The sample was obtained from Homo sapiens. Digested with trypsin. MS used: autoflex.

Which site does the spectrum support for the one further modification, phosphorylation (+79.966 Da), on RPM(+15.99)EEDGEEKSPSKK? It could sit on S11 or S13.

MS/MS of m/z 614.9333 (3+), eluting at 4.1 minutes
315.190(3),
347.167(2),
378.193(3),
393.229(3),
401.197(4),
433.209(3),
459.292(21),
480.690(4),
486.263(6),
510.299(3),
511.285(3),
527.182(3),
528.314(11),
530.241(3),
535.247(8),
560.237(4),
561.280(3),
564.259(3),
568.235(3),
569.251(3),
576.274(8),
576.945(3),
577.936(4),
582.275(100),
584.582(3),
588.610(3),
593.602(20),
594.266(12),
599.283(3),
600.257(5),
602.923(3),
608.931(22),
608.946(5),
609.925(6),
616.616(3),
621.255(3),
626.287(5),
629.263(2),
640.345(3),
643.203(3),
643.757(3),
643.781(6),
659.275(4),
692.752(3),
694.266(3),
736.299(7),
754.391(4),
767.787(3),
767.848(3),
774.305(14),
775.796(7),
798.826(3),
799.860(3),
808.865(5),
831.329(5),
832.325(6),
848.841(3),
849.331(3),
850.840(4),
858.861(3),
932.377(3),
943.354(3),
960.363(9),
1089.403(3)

The peptide is RPM(+15.99)EEDGEEKS(+79.97)PSKK, with the modification on S11. Putting the modification on S11 matches y4 at 459.292 and b11^2 at 692.752; putting it on S13 does not.

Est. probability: 98%
Annotated peaks:
ion	m/z
y4	459.292
y5	626.287
y6	754.391
y9^2	535.247
b3	401.197
b4	530.241
b5	659.275
b6	774.305
b7	831.329
b8	960.363
b8^2	480.690
b9	1089.403
b11^2	692.752
b14^2	848.841
y5-H3PO4	528.314
y7-H3PO4^2	393.229
y7-H2O^2	433.209
y9-H3PO4^2	486.263
b8-NH3	943.354
b10-H2O^2	600.257
b11-H3PO4^2	643.781
b13-H2O^2	775.796
b14-H3PO4^2	799.860
a8	932.377
parent-H3PO4^3	582.275
parent-CH4SO^3	593.602
parent-H2O^3	608.931
b7 iso1	832.325